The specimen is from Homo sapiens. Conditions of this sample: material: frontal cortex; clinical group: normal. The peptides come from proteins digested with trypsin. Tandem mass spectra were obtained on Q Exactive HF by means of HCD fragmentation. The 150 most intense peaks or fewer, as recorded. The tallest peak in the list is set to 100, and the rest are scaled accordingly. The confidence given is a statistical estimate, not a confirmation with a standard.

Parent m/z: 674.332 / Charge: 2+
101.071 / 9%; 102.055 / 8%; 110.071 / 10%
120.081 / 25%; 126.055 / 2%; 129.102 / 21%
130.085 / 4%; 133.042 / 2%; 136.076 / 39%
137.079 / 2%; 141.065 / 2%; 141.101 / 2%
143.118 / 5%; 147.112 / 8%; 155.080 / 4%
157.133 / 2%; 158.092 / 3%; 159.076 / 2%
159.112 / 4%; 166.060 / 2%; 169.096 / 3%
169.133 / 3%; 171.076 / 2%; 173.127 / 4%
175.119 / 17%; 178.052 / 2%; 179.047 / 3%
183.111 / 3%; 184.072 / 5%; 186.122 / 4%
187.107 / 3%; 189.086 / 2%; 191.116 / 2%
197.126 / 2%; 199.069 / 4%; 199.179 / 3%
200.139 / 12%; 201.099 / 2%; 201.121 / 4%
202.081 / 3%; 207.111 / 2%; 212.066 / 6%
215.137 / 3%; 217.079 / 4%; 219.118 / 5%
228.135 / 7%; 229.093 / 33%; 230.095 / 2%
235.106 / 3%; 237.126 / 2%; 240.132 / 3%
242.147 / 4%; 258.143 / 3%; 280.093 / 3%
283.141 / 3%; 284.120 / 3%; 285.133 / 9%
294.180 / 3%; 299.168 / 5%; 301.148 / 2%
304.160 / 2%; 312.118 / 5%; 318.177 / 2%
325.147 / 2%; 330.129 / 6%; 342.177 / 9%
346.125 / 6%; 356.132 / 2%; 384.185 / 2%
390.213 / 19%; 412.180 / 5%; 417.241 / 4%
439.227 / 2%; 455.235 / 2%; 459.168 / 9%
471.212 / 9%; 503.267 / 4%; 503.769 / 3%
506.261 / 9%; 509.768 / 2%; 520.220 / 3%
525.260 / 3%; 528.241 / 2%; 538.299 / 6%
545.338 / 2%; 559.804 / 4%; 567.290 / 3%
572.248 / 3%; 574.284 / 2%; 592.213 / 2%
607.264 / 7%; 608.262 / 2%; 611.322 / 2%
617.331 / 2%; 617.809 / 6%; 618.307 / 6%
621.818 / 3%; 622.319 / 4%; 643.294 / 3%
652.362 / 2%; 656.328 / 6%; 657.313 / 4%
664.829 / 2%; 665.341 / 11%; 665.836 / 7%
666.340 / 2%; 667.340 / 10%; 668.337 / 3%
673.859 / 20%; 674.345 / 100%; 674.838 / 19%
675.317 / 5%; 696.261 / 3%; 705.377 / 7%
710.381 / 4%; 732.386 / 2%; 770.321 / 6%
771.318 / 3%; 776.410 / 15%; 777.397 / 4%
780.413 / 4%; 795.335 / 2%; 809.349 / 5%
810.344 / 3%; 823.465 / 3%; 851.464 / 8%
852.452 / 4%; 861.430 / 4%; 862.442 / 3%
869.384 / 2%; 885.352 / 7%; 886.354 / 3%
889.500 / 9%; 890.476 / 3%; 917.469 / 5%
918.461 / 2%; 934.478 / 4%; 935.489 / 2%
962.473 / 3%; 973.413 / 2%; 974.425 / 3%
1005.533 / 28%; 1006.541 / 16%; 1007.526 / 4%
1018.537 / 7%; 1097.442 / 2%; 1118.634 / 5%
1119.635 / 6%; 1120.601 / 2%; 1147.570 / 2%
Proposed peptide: (ac)-ASEELAC(cam)KLER
P(correct): 90%
Elemental formula: C55H94N16O21S
Matched intensity: 13%
Backbone bonds with an ion: 10 of 10
Protein: EF-hand domain-containing protein D1 (EFHD1, Q9BUP0)
Position in protein: 2-12
Taxon: Homo sapiens
Precursor neutral mass: 1346.649 Da
Interpreted peaks:
* 102.055 = immonium E
* 133.042 = immonium C(cam)
* 158.092 = y1-17
* 175.119 = y1
* 304.160 = y2
* 312.118 = b3-18
* 330.129 = b3
* 417.241 = y3
* 459.168 = b4
* 509.768 = y8^2
* 545.338 = y4
* 572.248 = b5
* 574.284 = y9^2
* 617.809 = y10^2
* 618.307 = y10^2 iso1
* 643.294 = b6
* 705.377 = y5
* 776.410 = y6
* 889.500 = y7
* 1018.537 = y8
* 1147.570 = y9